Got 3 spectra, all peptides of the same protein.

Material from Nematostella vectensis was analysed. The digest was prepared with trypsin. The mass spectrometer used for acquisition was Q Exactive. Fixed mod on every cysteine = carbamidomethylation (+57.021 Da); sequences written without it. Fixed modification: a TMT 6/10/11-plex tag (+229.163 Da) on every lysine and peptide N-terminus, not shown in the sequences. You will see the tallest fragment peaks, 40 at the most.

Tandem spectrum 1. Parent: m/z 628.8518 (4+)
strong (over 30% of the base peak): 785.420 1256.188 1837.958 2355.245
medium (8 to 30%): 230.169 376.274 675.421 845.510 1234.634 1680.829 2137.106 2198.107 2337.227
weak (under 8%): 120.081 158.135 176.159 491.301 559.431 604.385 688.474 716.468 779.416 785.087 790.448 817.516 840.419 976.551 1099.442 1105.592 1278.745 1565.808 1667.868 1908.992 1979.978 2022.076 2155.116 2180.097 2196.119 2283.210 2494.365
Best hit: KEEMEEMKDALDK
ID confidence: 99%
Peak assignments: 376.274 y1 +K, 491.301 y2 +D, 604.385 y3 +L, 675.421 y4 +A, 790.448 y5 +D, 1278.745 y7 +MK, 1667.868 y10 +MEE, 716.468 b2 +KE, 845.510 b3 +E, 976.551 b4 +M, 1105.592 b5 +E, 1234.634 b6 +E, 1837.958 b9 +MKD, 1908.992 b10 +A, 2022.076 b11 +L, 2137.106 b12 +D, 559.431 a1, 688.474 a2, 817.516 a3, 230.169 intact tag

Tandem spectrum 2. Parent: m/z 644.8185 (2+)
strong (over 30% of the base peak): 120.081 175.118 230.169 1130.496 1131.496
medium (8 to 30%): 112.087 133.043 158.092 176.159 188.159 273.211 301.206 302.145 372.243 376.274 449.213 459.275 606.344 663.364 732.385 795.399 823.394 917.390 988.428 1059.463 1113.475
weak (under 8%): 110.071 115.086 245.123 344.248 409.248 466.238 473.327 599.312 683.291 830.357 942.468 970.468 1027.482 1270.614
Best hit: AASFGCFGSR
ID confidence: 99%
Peak assignments: 175.118 y1 +R, 466.238 y4 +FGS, 683.291 y6 +GC, 830.357 y7 +F, 917.390 y8 +S, 988.428 y9 +A, 301.206 b1 +A, 372.243 b2 +A, 459.275 b3 +S, 606.344 b4 +F, 663.364 b5 +G, 823.394 b6 +C, 970.468 b7 +F, 1027.482 b8 +G, 158.092 y1-NH3, 245.123 y2-NH3, 302.145 y3-NH3, 449.213 y4-NH3, 273.211 a1, 344.248 a2, 795.399 a6, 942.468 a7, 112.087 R-NH3 immonium, 120.081 F immonium, 133.043 C(cam) immonium, 230.169 intact tag

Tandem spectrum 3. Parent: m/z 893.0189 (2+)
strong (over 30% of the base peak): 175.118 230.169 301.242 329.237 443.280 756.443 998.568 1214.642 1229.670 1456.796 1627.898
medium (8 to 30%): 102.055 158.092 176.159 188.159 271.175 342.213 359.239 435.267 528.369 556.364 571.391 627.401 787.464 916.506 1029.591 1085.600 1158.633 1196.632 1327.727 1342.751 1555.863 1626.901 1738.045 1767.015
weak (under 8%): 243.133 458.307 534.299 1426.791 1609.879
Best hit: VNLAELESEIVALR
ID confidence: 99%
Peak assignments: 175.118 y1 +R, 359.239 y3 +AL, 458.307 y4 +V, 571.391 y5 +I, 787.464 y7 +SE, 916.506 y8 +E, 1029.591 y9 +L, 1158.633 y10 +E, 1229.670 y11 +A, 1342.751 y12 +L, 1456.796 y13 +N, 329.237 b1 +V, 443.280 b2 +N, 556.364 b3 +L, 627.401 b4 +A, 756.443 b5 +E, 998.568 b7 +LE, 1085.600 b8 +S, 1214.642 b9 +E, 1327.727 b10 +I, 1426.791 b11 +V, 158.092 y1-NH3, 271.175 y2-NH3, 342.213 y3-NH3, 1196.632 b9-H2O, 301.242 a1, 528.369 a3, 243.133 internal EL, 102.055 E immonium, 230.169 intact tag

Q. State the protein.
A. Uncharacterized protein (NEMVEDRAFT_v1g247373, A7STU3).

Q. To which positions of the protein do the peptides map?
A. AASFGCFGSR (5-14), KEEMEEMKDALDK (482-494), VNLAELESEIVALR (952-965).

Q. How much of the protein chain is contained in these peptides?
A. 37 of the 1164 residues, or 3%.